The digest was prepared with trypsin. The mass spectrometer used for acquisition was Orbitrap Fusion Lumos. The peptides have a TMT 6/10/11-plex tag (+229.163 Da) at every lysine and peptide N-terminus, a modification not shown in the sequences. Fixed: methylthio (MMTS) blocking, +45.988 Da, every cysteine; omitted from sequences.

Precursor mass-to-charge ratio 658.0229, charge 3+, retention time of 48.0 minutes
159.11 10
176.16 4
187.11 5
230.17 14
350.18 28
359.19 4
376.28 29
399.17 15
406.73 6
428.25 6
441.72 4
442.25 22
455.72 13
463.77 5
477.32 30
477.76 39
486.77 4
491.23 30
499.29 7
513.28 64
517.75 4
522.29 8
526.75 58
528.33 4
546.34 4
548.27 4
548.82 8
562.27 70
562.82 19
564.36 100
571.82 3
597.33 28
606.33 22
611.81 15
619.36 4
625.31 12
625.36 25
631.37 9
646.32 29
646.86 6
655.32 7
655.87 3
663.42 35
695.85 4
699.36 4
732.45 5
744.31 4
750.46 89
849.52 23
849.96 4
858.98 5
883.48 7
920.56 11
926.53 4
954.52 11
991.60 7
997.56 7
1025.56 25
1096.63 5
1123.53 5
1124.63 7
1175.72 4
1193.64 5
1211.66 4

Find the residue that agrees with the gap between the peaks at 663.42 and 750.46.
A gap of 87.04 fits serine (S), residue mass 87.03.

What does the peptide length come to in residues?
14 residues long.

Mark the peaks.
376.28 = y1 +K | 477.32 = y2 +T | 564.36 = y3 +S | 663.42 = y4 +V | 750.46 = y5 +S | 849.52 = y6 +V | 920.56 = y7 +A | 991.60 = y8 +A | 1175.72 = y10 +LA | 399.17 = b4^2 | 455.72 = b5^2 +L | 491.23 = b6^2 +A | 526.75 = b7^2 +A | 1123.53 = b8 +A | 562.27 = b8^2 | 611.81 = b9^2 +V | 655.32 = b10^2 +S | 546.34 = y3-18 | 732.45 = y5-18 | 699.36 = b4-98 | 350.18 = b4-98^2 | 406.73 = b5-98^2 | 883.48 = b6-98 | 442.25 = b6-98^2 | 954.52 = b7-98 | 477.76 = b7-98^2 | 517.75 = b7-18^2 | 1025.56 = b8-98 | 513.28 = b8-98^2 | 1124.63 = b9-98 | 562.82 = b9-98^2 | 1211.66 = b10-98 | 606.33 = b10-98^2 | 646.32 = b10-18^2 | 655.87 = b11-98^2 | 695.85 = b11-18^2 | 625.36 = precursor-98^3 | 159.11 = int VS-28 | 187.11 = int VS | 230.17 = intact tag

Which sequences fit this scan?
S(+79.97)REDLAAAVSVSTK
Probability: 0.99
Other possibilities: nothing close

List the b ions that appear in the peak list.
b4, b5, b6, b7, b8, b9 and b10.

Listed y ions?
y1, y2, y3, y4, y5, y6, y7, y8 and y10.

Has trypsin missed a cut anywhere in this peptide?
The missed-cleavage count is 1, with no cut after R2.

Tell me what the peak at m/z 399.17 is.
It is b4^2 at m/z 399.17: the first 4 residues (SRED), charge 2+.